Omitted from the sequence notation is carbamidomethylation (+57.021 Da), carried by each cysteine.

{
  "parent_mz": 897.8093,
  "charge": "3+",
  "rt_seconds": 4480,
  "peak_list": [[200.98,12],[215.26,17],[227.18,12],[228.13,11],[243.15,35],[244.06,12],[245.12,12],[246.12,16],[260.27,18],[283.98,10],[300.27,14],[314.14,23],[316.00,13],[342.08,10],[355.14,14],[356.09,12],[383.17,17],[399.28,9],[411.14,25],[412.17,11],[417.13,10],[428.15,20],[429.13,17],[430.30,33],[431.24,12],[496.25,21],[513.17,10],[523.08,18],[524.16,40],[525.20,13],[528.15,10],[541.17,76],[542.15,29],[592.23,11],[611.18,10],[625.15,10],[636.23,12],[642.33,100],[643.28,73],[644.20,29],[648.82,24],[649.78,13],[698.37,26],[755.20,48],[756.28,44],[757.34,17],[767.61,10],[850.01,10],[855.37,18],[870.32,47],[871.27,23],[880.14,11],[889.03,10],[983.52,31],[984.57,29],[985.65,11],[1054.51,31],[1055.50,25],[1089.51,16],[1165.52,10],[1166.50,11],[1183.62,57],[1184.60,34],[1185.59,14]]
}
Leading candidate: QNGQIPETAEDLVIEAIDIPDGLLK (50%); else QNGQIPETAEDLVIEAIDLPDGLLK (50%)
The sequence fits with Ile and with Leu.
Peak identities for the first candidate: 642.33: y(6); 541.17: b(5); 1183.62: y(11); 870.32: y(8); 524.16: b(5)-NH3; 243.15: b(2); 1184.60: y(11) M+1; 430.30: y(4); 1054.51: y(10); 983.52: y(9); 542.15: b(5) M+1; 698.37: y(13)²⁺ or b(13)²⁺; 1055.50: y(10) M+1; 411.14: b(4)-NH3; 648.82: y(12)²⁺ or b(12)²⁺; 871.27: y(8) M+1; 428.15: b(4); 260.27: y(2); 300.27: b(3); 355.14: y(3)-H2O; 525.20: b(5)-NH3 M+1; 431.24: y(4) M+1; 592.23: y(11)²⁺ or b(11)²⁺; 1166.50: b(11)-NH3 or y(11)-NH3; 1165.52: b(11)-H2O or y(11)-H2O

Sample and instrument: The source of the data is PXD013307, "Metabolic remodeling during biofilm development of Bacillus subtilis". The sample material stems from Bacillus subtilis subsp. subtilis NCIB 3610 = ATCC 6051 = DSM 10. The sample: strain: NCIB 3610; material: pellicle biofilm cells; time: 32 h. The peptides result from digestion with trypsin. Fragmentation used: HCD. Fragment tolerance: 0.5 m/z.